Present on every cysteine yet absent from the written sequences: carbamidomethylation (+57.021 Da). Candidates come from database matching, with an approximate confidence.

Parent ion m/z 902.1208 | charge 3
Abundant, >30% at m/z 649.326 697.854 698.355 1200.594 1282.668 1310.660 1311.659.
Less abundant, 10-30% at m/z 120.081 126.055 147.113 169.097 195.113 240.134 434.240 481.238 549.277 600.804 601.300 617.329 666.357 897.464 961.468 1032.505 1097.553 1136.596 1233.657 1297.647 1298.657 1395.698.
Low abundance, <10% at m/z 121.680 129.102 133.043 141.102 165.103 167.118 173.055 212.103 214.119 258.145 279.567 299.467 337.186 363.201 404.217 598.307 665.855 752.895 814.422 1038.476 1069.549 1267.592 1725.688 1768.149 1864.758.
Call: VNPWQVRGGSTGAPPPAAPAM(+15.99)IEQEK
ID confidence: 90%
Other candidates: none in contention
Modifications: oxidation on M21
Precursor mass error: -1.2 ppm
Matched intensity: 73%
Bond coverage: 8 of 25
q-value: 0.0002
Organism: Trichoplusia ni
Observed mass: 2703.341 Da
Order not fixed by the main ion series: V1-N2, P3-A13, P16-A17, P19-E23, Q24-E25
Peaks accounted for:
129.102: y1-H2O
147.113: y1
214.119: b2
240.134: internal PAA
258.145: y2-H2O
337.186: internal PPAA
363.201: internal APPP
404.217: y3
434.240: internal PPPAA
481.238: y8 2+
600.804: y11 2+
617.329: y12-CH4SO 2+
649.326: y12 2+
665.855: y13-CH4SO 2+
697.854: y13 2+
698.355: y13 2+ iso1
897.464: y8-CH4SO
961.468: y8
1032.505: y9
1136.596: y11-CH4SO
1200.594: y11
1233.657: y12-CH4SO
1282.668: a13
1297.647: y12
1298.657: y12 iso1
1310.660: b13
1311.659: b13 iso1

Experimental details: The sample analysed here came from Trichoplusia ni. Proteolytic enzyme: trypsin. Peptides were fragmented with HCD and the spectra were recorded on Orbitrap Exploris 480.